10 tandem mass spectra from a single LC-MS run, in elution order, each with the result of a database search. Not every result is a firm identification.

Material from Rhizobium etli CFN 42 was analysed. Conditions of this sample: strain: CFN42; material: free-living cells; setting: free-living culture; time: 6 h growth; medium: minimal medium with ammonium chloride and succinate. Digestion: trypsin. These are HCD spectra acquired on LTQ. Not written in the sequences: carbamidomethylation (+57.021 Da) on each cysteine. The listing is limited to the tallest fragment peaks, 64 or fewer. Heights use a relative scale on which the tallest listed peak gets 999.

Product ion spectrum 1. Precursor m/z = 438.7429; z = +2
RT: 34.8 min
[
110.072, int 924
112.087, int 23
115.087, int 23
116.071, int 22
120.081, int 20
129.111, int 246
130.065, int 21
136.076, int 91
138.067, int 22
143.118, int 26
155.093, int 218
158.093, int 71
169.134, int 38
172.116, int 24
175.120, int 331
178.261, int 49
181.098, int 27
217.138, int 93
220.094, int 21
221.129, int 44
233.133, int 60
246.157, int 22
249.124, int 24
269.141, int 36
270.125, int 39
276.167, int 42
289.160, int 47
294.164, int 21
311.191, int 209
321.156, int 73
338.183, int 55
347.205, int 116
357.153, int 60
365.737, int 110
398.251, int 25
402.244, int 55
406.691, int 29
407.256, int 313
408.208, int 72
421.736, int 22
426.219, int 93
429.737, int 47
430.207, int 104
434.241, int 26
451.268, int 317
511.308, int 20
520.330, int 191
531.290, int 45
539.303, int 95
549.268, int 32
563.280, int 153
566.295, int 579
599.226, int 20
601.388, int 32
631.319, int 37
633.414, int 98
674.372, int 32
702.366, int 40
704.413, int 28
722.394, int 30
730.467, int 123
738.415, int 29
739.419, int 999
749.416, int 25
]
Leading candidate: unidentified

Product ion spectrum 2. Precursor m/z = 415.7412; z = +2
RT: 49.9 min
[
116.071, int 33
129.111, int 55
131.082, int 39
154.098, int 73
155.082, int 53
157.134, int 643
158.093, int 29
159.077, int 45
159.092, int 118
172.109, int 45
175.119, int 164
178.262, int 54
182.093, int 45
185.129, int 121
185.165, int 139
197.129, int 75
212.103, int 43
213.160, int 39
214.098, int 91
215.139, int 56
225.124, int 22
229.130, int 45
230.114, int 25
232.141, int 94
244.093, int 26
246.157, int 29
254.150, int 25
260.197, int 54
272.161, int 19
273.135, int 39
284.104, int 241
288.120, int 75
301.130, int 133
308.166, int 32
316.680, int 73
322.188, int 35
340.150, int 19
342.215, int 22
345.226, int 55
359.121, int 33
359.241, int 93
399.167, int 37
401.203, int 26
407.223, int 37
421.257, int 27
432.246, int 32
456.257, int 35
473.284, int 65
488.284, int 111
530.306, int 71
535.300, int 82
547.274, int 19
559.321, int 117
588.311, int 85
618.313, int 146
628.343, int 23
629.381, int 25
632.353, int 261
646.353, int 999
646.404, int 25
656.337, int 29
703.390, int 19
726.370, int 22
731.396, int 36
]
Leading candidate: AISAEIAR (confidence 98%)
PTMs: none
Explained intensity: 48%
What each peak is: {"646.353": "y6", "157.134": "a2", "175.119": "y1", "185.129": "b2", "559.321": "y5", "488.284": "y4", "359.241": "y3", "288.120": "int SAE", "229.130": "y2-NH3", "159.077": "int SA", "131.082": "int SA-CO", "158.093": "y1-NH3", "246.157": "y2", "401.203": "int ISAE", "254.150": "b3-H2O", "628.343": "y6-H2O", "342.215": "y3-NH3", "272.161": "b3"}

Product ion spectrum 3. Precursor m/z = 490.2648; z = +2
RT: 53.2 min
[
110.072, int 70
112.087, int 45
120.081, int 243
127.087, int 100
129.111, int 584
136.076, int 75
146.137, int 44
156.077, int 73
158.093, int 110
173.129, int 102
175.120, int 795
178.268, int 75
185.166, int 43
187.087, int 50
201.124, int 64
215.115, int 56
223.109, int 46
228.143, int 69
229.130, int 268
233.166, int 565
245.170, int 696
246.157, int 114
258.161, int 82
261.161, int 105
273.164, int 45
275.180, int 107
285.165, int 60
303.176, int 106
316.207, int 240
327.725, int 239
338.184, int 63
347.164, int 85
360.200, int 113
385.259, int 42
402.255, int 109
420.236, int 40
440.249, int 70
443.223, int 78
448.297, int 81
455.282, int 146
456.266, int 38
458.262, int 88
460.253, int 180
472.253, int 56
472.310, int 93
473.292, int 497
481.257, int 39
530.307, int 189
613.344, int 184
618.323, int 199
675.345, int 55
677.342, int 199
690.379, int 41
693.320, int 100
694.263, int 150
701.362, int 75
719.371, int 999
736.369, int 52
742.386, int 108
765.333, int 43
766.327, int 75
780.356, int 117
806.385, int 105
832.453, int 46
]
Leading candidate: FITGTPSTR (confidence 75%) or FLTGDASLR (confidence 10%)
What each peak is (top candidate): {"719.371": "y7", "175.120": "y1", "233.166": "a2", "120.081": "immonium F", "618.323": "y6", "460.253": "y4", "158.093": "y1-NH3", "261.161": "b2", "443.223": "y4-NH3", "701.362": "y7-H2O", "832.453": "y8", "112.087": "immonium R-NH3", "481.257": "p-H2O 2+"}

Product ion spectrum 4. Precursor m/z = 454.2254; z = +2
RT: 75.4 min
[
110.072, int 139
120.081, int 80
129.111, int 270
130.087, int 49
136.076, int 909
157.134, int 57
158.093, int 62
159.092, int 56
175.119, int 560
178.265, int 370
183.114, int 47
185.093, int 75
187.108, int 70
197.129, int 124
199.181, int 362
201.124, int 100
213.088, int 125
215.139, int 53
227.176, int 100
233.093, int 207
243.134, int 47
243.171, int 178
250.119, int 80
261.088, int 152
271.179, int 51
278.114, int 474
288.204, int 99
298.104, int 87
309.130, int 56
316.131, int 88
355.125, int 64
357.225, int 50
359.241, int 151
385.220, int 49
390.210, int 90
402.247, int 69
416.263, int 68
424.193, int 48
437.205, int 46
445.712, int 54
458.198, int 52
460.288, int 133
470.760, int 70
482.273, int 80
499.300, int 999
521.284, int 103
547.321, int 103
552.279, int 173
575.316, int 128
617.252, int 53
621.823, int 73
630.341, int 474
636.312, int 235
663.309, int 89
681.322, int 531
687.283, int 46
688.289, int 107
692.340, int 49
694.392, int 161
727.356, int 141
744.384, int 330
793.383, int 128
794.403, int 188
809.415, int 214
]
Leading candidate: YNMPNLR (confidence 99%)
PTMs: none
Explained intensity: 44%
What each peak is: {"499.300": "y4", "136.076": "immonium Y", "175.119": "y1", "278.114": "b2", "630.341": "y5", "744.384": "y6", "261.088": "b2-NH3", "727.356": "y6-NH3", "288.204": "y2", "482.273": "y4-NH3", "250.119": "a2", "402.247": "y3", "158.093": "y1-NH3", "445.712": "p-NH3 2+", "271.179": "y2-NH3", "385.220": "y3-NH3"}

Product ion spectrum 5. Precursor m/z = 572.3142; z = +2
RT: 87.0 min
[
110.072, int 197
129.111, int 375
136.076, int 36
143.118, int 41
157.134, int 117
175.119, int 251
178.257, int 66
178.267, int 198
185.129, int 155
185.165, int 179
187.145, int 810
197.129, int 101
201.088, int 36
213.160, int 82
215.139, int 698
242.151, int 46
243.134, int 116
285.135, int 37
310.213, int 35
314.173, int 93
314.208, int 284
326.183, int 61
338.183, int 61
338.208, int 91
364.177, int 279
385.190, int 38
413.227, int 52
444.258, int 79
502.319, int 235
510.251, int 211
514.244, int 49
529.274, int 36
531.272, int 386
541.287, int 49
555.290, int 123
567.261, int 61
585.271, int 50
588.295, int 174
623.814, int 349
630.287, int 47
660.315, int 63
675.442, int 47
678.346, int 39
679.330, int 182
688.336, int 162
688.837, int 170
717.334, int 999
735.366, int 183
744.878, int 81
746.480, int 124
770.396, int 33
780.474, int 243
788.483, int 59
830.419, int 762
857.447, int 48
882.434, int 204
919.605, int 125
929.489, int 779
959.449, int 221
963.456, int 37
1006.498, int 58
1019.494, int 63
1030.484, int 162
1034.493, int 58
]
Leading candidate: TIVIGEPMQR (confidence 98%)
PTMs: none
Explained intensity: 48%
What each peak is: {"717.334": "y6", "187.145": "a2", "929.489": "y8", "830.419": "y7", "215.139": "b2", "531.272": "y4", "314.208": "b3", "175.119": "y1", "185.165": "int IV-CO", "197.129": "b2-H2O", "213.160": "int IV", "660.315": "y5", "514.244": "y4-NH3"}

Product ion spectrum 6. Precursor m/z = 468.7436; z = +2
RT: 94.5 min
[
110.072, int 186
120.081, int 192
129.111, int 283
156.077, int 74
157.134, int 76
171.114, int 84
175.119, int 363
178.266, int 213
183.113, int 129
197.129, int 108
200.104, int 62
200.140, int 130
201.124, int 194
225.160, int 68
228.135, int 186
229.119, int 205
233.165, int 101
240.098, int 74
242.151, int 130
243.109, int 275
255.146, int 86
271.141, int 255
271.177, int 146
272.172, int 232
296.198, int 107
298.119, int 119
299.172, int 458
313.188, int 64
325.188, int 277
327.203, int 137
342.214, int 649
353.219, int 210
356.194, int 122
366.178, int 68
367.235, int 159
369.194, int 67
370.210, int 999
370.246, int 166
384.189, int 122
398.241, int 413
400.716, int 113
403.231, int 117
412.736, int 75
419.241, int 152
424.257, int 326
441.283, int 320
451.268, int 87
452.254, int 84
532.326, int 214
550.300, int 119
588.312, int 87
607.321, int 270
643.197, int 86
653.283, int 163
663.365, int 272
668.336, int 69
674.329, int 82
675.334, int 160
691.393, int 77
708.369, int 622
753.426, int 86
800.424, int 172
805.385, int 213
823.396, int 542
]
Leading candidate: IDTGFLDR (confidence 95%)
PTMs: none
Explained intensity: 23%
What each peak is: {"708.369": "y6", "823.396": "y7", "175.119": "y1", "607.321": "y5", "805.385": "y7-H2O", "229.119": "b2", "201.124": "a2", "120.081": "immonium F", "550.300": "y4", "403.231": "y3"}

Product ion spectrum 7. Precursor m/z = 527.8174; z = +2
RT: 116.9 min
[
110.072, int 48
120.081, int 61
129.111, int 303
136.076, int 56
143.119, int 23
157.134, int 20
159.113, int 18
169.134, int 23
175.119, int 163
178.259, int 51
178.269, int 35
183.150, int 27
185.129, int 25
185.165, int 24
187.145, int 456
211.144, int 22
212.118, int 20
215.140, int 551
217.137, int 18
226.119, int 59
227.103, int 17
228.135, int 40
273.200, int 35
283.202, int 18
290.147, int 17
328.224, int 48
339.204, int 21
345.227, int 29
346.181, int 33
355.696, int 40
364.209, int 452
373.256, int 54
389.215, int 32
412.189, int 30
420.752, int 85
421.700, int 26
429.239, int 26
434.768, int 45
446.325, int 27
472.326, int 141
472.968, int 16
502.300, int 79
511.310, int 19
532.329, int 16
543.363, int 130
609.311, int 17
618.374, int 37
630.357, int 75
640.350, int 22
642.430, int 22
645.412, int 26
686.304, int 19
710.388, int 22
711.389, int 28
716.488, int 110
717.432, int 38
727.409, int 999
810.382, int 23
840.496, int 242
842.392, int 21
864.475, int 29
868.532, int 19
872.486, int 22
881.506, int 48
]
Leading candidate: TLLPQLVDR (confidence 98%)
PTMs: none
Explained intensity: 64%
What each peak is: {"727.409": "y6", "215.140": "b2", "187.145": "a2", "364.209": "y6 2+", "840.496": "y7", "175.119": "y1", "420.752": "y7 2+", "502.300": "y4", "630.357": "y5", "226.119": "int PQ", "328.224": "b3", "355.696": "y6-NH3 2+", "389.215": "y3", "183.150": "int LP-CO", "211.144": "int LP", "710.388": "y6-NH3", "339.204": "int LPQ", "290.147": "y2"}

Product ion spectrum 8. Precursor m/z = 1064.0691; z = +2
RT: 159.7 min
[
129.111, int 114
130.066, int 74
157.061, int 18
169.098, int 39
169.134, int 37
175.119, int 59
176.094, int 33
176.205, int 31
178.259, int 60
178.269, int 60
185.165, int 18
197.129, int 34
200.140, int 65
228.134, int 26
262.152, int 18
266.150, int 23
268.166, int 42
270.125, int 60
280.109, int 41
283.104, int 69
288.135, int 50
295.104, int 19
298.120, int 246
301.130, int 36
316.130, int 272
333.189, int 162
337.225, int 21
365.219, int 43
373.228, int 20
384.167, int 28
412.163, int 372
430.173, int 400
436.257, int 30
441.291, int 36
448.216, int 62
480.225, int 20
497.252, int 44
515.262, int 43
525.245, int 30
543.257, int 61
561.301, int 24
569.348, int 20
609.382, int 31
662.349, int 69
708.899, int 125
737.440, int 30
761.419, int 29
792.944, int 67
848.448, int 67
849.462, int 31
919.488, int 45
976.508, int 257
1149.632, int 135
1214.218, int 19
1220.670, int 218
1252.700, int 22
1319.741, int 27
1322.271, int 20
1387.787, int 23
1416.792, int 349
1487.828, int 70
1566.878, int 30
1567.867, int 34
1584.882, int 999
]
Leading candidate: unassigned

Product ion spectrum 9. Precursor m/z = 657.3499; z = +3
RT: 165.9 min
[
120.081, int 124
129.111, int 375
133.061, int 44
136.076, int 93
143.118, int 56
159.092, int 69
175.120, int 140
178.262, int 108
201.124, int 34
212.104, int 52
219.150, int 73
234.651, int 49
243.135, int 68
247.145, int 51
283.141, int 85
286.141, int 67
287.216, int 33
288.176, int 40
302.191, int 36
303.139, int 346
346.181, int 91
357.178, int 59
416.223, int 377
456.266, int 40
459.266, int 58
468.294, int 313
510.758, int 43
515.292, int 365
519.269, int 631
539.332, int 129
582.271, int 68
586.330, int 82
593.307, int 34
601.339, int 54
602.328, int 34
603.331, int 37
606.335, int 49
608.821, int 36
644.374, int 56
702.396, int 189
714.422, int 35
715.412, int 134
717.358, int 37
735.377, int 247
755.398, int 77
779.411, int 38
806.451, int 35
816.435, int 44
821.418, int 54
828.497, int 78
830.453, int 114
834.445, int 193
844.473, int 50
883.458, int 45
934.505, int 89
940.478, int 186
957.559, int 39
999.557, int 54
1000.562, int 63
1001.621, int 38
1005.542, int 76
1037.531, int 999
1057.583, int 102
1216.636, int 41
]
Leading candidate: no confident match

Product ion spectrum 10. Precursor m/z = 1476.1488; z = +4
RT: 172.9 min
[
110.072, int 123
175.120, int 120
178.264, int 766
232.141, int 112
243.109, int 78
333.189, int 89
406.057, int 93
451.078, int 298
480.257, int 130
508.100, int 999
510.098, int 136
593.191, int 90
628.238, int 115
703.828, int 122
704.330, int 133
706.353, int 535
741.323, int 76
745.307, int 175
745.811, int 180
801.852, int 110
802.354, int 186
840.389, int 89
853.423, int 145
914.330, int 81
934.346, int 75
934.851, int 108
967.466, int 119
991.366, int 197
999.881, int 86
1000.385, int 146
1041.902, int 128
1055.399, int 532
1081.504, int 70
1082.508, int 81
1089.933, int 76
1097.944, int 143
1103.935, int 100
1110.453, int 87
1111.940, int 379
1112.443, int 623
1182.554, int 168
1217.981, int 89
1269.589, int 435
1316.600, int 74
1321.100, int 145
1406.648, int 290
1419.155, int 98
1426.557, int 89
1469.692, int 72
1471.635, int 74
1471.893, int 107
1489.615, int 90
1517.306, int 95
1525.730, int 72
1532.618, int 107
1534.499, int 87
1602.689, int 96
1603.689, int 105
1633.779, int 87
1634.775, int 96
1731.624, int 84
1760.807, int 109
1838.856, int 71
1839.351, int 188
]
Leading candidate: not identified